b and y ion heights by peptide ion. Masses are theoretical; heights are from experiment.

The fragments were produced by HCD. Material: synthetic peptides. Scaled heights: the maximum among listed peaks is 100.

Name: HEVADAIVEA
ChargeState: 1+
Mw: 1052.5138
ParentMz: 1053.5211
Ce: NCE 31
267.109  45 [b2], 366.177  30 [b3], 437.214  17 [b4],
552.241  41 [b5], 623.278  100 [b6], 736.362  100 [b7],
835.431  45 [b8], 964.473  25 [b9]

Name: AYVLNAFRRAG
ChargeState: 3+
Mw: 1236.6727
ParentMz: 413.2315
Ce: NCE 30
235.108  7 [b2], 339.196  1 [y6++], 396.217  5 [y7++],
452.759  32 [y8++], 502.293  100 [y9++], 583.825  24 [y10++]

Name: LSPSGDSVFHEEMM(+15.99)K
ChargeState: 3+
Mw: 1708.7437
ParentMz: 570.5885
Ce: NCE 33
147.113  17 [y1], 201.123  42 [b2], 294.148  11 [y2],
410.670  13 [y6++], 425.189  11 [y3], 484.204  11 [y7++],
533.738  3 [y8++], 554.231  10 [y4], 577.254  17 [y9++],
634.768  7 [y10++], 643.288  3 [b12++], 663.279  41 [y11++],
683.274  20 [y5], 706.795  100 [y12++], 755.321  54 [y13++],
798.837  7 [y14++], 820.333  23 [y6], 967.401  20 [y7],
1066.470  3 [y8], 1153.502  4 [y9], 1325.550  3 [y11],
1412.582  3 [y12]

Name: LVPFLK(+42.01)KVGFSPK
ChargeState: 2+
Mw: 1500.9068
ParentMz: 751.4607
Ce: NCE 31
147.113  2 [y1], 213.160  4 [b2], 244.166  7 [y2],
331.198  3 [y3], 523.324  5 [y9++], 535.287  5 [y5],
596.858  5 [y10++], 634.356  5 [y6], 645.384  100 [y11++],
694.919  3 [y12++], 762.451  7 [y7], 932.556  7 [y8],
1045.641  8 [y9], 1192.709  4 [y10], 1289.762  15 [y11]

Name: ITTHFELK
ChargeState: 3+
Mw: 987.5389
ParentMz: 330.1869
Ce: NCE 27
147.113  48 [y1], 215.139  3 [b2], 260.197  60 [y2],
337.187  100 [y5++], 387.711  48 [y6++], 389.239  12 [y3],
438.235  73 [y7++], 536.308  57 [y4], 600.314  2 [b5],
673.367  67 [y5], 729.357  9 [b6], 774.414  9 [y6]

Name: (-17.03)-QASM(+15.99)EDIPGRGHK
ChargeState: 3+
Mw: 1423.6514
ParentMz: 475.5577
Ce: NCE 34
147.113  20 [y1], 183.076  18 [b2], 270.108  12 [b3],
277.662  2 [y5++], 284.172  2 [y2], 326.188  100 [y6++],
341.193  3 [y3], 382.730  38 [y7++], 417.144  10 [b4],
440.243  15 [y8++], 504.765  37 [y9++], 546.186  3 [b5],
554.316  9 [y5], 578.282  10 [y10++], 621.798  5 [y11++],
651.369  80 [y6], 661.213  5 [b6], 764.453  6 [y7],
879.480  3 [y8], 1008.522  2 [y9]

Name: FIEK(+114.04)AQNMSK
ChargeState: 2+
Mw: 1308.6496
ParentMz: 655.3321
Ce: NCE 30
147.113  11 [y1], 234.145  23 [y2], 261.160  40 [b2],
365.185  11 [y3], 390.202  9 [b3], 460.735  8 [y7++],
479.228  22 [y4], 525.256  25 [y8++], 581.798  16 [y9++],
607.287  21 [y5], 632.340  8 [b4], 678.324  64 [y6],
703.377  6 [b5], 831.436  3 [b6], 920.462  43 [y7],
945.479  2 [b7], 1049.504  100 [y8], 1076.519  3 [b8],
1162.589  5 [y9]

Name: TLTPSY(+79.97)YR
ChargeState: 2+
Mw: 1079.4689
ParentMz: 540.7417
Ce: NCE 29
175.119  2 [y1], 215.139  44 [b2], 316.187  13 [b3],
334.626  1 [y4++], 338.182  2 [y2], 383.152  44 [y5++],
433.676  22 [y6++], 581.212  3 [y3], 668.244  15 [y4],
765.297  100 [y5], 866.344  39 [y6]

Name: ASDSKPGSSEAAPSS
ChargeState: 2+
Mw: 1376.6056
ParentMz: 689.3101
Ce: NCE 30
159.076  2 [b2], 193.082  5 [y2], 290.135  100 [y3],
361.135  3 [b4], 361.172  7 [y4], 473.709  3 [b10++],
489.230  4 [b5], 509.228  6 [b11++], 544.746  2 [b12++],
586.283  1 [b6], 593.273  2 [b13++], 730.337  1 [b8],
889.390  7 [y10], 946.411  3 [b10], 1017.448  9 [b11],
1088.485  48 [b12]

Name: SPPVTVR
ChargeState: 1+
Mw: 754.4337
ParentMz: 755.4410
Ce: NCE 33
175.119  100 [y1], 185.092  45 [b2], 282.145  48 [b3],
381.213  40 [b4], 482.261  22 [b5], 571.356  25 [y5],
581.329  26 [b6]

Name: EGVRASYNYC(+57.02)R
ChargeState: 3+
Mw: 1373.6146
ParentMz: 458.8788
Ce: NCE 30
175.119  37 [y1], 187.071  3 [b2], 249.610  10 [y3++],
335.150  59 [y2], 442.241  1 [b4], 498.213  100 [y3],
545.248  6 [y8++], 594.783  10 [y9++], 600.310  13 [b6],
612.256  94 [y4], 623.293  17 [y10++], 763.373  10 [b7],
775.319  13 [y5], 862.351  1 [y6], 877.416  6 [b8]

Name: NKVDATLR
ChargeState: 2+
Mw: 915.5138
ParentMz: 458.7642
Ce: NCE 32
175.119  22 [y1], 243.145  19 [b2], 288.203  7 [y2],
342.214  11 [b3], 389.251  6 [y3], 401.743  16 [y7++],
460.288  39 [y4], 575.315  77 [y5], 674.383  100 [y6]

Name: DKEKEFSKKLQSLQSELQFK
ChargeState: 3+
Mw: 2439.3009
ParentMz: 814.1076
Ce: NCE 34
147.113  81 [y1], 244.129  92 [b2], 294.181  100 [y2],
373.172  81 [b3], 422.240  31 [y3], 501.267  19 [b4],
535.324  34 [y4], 560.803  21 [b9++], 604.320  8 [y10++],
617.346  24 [b10++], 630.309  23 [b5], 664.366  23 [y5],
681.375  16 [b11++], 724.909  21 [y12++], 751.398  71 [y6],
777.378  23 [b6], 781.433  15 [b13++], 845.462  15 [b14++],
864.410  15 [b7], 879.457  47 [y7], 888.978  10 [b15++],
953.499  27 [b16++], 970.528  21 [y16++], 992.505  50 [b8],
1010.042  23 [b17++], 1034.575  24 [y17++], 1079.573  53 [y9],
1099.097  8 [y18++], 1207.632  18 [y10], 1320.716  16 [y11]

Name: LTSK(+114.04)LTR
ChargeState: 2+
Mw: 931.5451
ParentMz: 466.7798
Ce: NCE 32
175.119  32 [y1], 215.139  23 [b2], 276.167  15 [y2],
316.198  4 [y4++], 359.714  12 [y5++], 389.251  24 [y3],
410.238  18 [y6++], 631.389  18 [y4], 718.421  100 [y5],
819.468  77 [y6]